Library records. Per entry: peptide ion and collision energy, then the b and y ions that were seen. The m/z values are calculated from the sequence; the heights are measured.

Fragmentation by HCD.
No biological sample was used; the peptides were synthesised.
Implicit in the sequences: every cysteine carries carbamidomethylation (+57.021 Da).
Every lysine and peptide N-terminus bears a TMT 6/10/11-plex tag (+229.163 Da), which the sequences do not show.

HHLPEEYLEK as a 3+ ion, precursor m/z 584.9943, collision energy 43
252.648 23 b(2)++
309.190 10 b(3)++
357.716 2 b(4)++
367.229 98 b(1)
376.276 46 y(1)
422.237 5 b(5)++
486.759 2 b(6)++
504.288 100 b(2)
505.318 57 y(2)
617.372 40 b(3)
618.402 39 y(3)
781.466 15 y(4)
843.467 1 b(5)
910.508 9 y(5)
972.510 2 b(6)
1039.551 4 y(6)
1136.604 3 y(7)

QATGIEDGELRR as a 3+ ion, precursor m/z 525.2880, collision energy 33
175.119 22 y(1)
222.656 15 y(3)++
315.688 100 y(5)++
358.229 7 b(1)
373.201 19 y(6)++
429.266 5 b(2)
437.723 2 y(7)++
444.304 2 y(3)
530.314 6 b(3)
573.299 2 y(10)++
587.335 37 b(4)
608.818 8 y(11)++
630.368 6 y(5)
745.395 1 y(6)
829.462 10 b(6)
874.438 1 y(7)
944.489 33 b(7)
1130.553 6 b(9)

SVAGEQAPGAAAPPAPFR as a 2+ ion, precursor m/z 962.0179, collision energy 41
175.119 24 y(1)
317.202 100 b(1)
322.187 3 y(2)
416.271 62 b(2)
419.240 26 y(3)
487.308 40 b(3)
490.277 5 y(4)
544.329 27 b(4)
587.330 9 y(5)
673.372 55 b(5)
684.383 63 y(6)
755.420 17 y(7)
801.430 58 b(6)
826.457 8 y(8)
872.468 44 b(7)
897.494 5 y(9)
954.516 6 y(10)
1026.542 4 b(9)
1051.568 44 y(11)
1097.579 6 b(10)
1122.605 15 y(12)
1168.616 7 b(11)
1239.653 2 b(12)
1250.664 9 y(13)
1379.707 2 y(14)
1436.728 7 y(15)
1507.765 9 y(16)
1606.834 2 y(17)

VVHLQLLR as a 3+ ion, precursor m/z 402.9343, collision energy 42
175.119 37 y(1)
283.187 12 b(3)++
288.203 8 y(2)
329.239 100 b(1)
390.248 2 y(6)++
401.287 13 y(3)
403.758 2 b(5)++
428.307 88 b(2)
529.346 17 y(4)
565.366 12 b(3)
642.430 11 y(5)
779.489 1 y(6)

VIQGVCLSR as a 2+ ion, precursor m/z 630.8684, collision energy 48
175.119 76 y(1)
262.151 14 y(2)
329.239 100 b(1)
375.235 10 y(3)
442.323 45 b(2)
535.266 6 y(4)
570.381 30 b(3)
627.403 53 b(4)
634.334 2 y(5)
691.356 6 y(6)
726.471 11 b(5)
819.414 3 y(7)
886.502 2 b(6)
932.498 5 y(8)